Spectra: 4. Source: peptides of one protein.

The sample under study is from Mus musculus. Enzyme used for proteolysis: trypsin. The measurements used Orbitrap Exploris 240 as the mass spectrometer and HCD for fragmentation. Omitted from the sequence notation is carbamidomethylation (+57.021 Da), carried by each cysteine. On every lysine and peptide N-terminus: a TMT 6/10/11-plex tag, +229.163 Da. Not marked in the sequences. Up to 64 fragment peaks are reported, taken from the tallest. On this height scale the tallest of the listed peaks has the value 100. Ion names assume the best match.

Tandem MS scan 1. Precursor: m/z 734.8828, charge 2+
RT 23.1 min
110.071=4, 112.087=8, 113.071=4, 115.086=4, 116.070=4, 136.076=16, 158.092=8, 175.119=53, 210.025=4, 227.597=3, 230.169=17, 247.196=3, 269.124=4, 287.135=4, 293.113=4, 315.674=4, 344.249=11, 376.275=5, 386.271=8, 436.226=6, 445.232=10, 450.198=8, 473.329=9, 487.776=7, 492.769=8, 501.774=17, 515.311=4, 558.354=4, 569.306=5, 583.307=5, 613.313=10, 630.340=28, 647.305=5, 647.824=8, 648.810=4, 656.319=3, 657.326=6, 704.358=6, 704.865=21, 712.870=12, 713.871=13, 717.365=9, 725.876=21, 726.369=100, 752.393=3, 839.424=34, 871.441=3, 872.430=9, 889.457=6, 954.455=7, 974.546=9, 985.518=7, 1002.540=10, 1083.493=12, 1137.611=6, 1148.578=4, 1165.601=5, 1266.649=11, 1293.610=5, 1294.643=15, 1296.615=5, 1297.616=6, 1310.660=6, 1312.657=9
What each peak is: y1 175.12, y6 752.39, y7 839.42, y8 954.46, y9 1083.49, b1 386.27, b2 515.31, b3 630.34, b4 717.37, b6 889.46, b6²⁺ 445.23, b7 1002.54, b7²⁺ 501.77, b8 1165.60, b8²⁺ 583.31, b9 1294.64, b9²⁺ 647.82, y1-NH3 158.09, y2-NH3 287.14, y3-NH3 450.20, b3-NH3 613.31, b6-H2O 871.44, b6-NH3 872.43, b6-H2O²⁺ 436.23, b7-NH3 985.52, b7-H2O²⁺ 492.77, b8-NH3 1148.58, a7 974.55, a8 1137.61, a9 1266.65, prec-H2O²⁺ 725.88, prec-NH3²⁺ 726.37, int. YE 293.11, immonium R-NH3 112.09, immonium Y 136.08, intact tag 230.17
Top hit: REDSATLYER [near certain, 99%]

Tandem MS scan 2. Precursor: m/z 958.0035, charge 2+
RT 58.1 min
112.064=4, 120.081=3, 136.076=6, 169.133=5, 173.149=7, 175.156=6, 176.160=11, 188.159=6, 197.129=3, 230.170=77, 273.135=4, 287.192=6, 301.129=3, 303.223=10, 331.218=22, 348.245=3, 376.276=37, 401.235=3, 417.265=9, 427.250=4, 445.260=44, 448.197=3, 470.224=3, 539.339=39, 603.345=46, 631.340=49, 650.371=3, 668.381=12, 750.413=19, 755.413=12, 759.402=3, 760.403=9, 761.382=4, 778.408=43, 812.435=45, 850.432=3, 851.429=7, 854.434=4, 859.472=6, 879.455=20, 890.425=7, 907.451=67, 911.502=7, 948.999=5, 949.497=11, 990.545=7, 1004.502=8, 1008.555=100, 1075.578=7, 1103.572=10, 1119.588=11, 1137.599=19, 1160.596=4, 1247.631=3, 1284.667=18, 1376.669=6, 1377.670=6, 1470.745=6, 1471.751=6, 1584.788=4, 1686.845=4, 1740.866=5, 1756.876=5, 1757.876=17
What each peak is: y1 376.28, y2 539.34, y3 668.38, y4 755.41, y5 812.44, y6 911.50, y7 1008.56, y8 1137.60, y9 1284.67, y10 1470.75, y11 1584.79, b1 331.22, b2 445.26, b3 631.34, b4 778.41, b5 907.45, b6 1004.50, b7 1103.57, b8 1160.60, b9 1247.63, b10 1376.67, y3-H2O 650.37, y7-H2O 990.55, y8-H2O 1119.59, b2-H2O 427.25, b4-H2O 760.40, b4-NH3 761.38, b5-NH3 890.43, a1 303.22, a2 417.27, a3 603.35, a4 750.41, a5 879.46, a7 1075.58, prec-H2O²⁺ 949.00, prec-NH3²⁺ 949.50, int. PV-CO 169.13, int. PV 197.13, int. NW-CO 273.14, int. NW 301.13, int. NWF 448.20, int. PVGSE 470.22, immonium F 120.08, immonium Y 136.08, intact tag 230.17, b10 M+1 1377.67, y10 M+1 1471.75
Top hit: TNWFEPVGSEYK [near certain, 99%]

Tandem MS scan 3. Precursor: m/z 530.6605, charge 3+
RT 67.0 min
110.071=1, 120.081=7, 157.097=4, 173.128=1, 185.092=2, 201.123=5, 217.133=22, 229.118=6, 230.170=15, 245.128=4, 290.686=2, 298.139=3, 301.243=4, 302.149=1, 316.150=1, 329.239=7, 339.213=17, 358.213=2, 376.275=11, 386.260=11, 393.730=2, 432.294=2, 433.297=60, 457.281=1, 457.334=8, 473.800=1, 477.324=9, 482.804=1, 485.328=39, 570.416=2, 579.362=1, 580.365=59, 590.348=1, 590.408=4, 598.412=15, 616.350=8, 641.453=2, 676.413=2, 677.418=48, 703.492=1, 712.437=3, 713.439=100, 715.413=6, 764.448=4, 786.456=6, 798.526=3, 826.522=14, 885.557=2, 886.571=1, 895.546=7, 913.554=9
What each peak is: y1 376.28, y2 433.30, y3 580.37, y3²⁺ 290.69, y4 677.42, y4²⁺ 339.21, y5 764.45, b1 329.24, b2 386.26, b3 485.33, b4 598.41, b5 713.44, b6 826.52, b7 913.55, b7-H2O 895.55, a1 301.24, a3 457.33, a4 570.42, a6 798.53, a7 885.56, int. GV 157.10, int. LS-CO 173.13, int. SP 185.09, int. LS 201.12, int. PF-CO 217.13, int. ID 229.12, int. PF 245.13, int. DLS-H2O 298.14, int. PFG 302.15, int. DLS 316.15, immonium F 120.08, intact tag 230.17
Top hit: VGVIDLSPFGK [near certain, 99%]
Likely also present: SEAVVAVLLTK [z=3] - y2 477.32, y3 590.41, b4 616.35, y4 703.49, b5 715.41, b6 786.46

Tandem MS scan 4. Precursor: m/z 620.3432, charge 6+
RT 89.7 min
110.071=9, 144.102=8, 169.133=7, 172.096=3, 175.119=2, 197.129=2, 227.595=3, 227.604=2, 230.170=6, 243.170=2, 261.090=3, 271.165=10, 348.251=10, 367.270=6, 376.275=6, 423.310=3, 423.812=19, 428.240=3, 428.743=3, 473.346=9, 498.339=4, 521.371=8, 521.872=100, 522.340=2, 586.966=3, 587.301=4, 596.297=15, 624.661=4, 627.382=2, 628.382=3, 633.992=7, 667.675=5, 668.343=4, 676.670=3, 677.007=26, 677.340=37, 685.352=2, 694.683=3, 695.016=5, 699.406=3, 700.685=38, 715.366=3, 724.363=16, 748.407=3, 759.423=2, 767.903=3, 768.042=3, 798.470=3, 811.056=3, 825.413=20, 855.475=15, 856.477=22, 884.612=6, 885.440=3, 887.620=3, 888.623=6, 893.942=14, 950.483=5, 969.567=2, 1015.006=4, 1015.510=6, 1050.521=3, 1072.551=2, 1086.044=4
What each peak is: y1 376.28, y2²⁺ 367.27, y3²⁺ 423.81, y4²⁺ 473.35, y5²⁺ 521.87, y5³⁺ 348.25, b4 748.41, b11²⁺ 767.90, b12²⁺ 825.41, b13²⁺ 893.94, b13³⁺ 596.30, b14³⁺ 633.99, b15²⁺ 1015.01, b15³⁺ 677.01, b16²⁺ 1050.52, b16³⁺ 700.69, b17²⁺ 1086.04, b17³⁺ 724.36, b18³⁺ 768.04, b19³⁺ 811.06, int. PV-CO 169.13, int. PV 197.13, int. ME 261.09, immonium H 110.07, intact tag 230.17, b15³⁺ M+1 677.34, b15²⁺ M+1 1015.51
Top hit: ELFESDLDRISDHLEAAMEMIPVLKK [near certain, 99%]

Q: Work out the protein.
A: Dimethylglycine dehydrogenase, mitochondrial (Dmgdh, Q9DBT9).

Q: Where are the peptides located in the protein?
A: ELFESDLDRISDHLEAAMEMIPVLKK (329-354), TNWFEPVGSEYK (505-516), VGVIDLSPFGK (522-532), REDSATLYER (681-690).

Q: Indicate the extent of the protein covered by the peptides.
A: They cover 59 of 869 residues (7%).